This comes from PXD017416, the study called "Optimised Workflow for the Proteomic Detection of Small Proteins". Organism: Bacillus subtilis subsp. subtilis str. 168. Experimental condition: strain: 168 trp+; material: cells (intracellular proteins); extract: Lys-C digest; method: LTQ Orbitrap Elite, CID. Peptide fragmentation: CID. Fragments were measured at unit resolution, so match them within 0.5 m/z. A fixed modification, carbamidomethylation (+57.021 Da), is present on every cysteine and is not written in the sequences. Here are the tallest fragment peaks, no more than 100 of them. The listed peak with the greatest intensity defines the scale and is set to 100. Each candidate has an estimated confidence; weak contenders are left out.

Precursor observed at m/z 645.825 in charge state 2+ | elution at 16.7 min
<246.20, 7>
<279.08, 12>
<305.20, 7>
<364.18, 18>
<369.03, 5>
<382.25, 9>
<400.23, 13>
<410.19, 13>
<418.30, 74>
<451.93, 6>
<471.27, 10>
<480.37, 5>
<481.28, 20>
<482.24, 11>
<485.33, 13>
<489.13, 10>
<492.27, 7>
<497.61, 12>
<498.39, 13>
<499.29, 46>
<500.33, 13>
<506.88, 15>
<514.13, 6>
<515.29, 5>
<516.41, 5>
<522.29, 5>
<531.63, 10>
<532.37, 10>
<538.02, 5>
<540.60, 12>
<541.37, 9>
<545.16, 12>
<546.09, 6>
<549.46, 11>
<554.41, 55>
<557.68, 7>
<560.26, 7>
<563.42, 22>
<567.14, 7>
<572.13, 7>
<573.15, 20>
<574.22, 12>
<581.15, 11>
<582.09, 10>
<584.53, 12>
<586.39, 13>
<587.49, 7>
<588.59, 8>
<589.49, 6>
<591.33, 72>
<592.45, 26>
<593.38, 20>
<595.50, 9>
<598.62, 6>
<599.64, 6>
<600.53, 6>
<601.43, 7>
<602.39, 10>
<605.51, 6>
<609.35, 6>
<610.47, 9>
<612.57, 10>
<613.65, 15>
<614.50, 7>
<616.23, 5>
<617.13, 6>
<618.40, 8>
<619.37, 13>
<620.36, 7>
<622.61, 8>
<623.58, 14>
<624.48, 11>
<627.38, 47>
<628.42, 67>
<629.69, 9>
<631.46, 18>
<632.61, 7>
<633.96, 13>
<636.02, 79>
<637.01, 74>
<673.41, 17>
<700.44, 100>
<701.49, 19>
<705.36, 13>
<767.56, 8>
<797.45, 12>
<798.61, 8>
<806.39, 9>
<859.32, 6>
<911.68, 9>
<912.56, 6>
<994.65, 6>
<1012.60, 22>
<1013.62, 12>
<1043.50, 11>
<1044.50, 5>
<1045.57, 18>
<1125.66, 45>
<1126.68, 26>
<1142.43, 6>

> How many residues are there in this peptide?
Peptide length = 11 residues.

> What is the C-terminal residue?
Methionine (M)

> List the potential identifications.
RQSITNPNTIM[+15.9949]
Est. probability: 0.99

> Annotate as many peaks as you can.
279.08 [y2+]; 485.33 [b4+]; 586.39 [b5+]; 591.33 [y5+]; 592.45 [y5+ 13C]; 700.44 [b6+]; 701.49 [b6+ 13C]; 705.36 [y6+]; 797.45 [b7+]; 798.61 [b7+ 13C]; 806.39 [y7+]; 911.68 [b8+]; 912.56 [b8+ 13C]; 994.65 [b9-H2O+]; 1012.60 [b9+]; 1013.62 [b9+ 13C]; 1125.66 [b10+]; 1126.68 [b10+ 13C]

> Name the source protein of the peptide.
Chaperone protein DnaK (dnaK, P17820), residues 55 to 65.

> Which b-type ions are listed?
b4, b5, b6, b7, b8, b9 and b10.

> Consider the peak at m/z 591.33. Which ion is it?
Ion: y5+. m/z: 591.33. Corresponds to the last 5 residues (PNTIM), charge 1+.

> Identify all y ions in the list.
y2, y5, y6 and y7.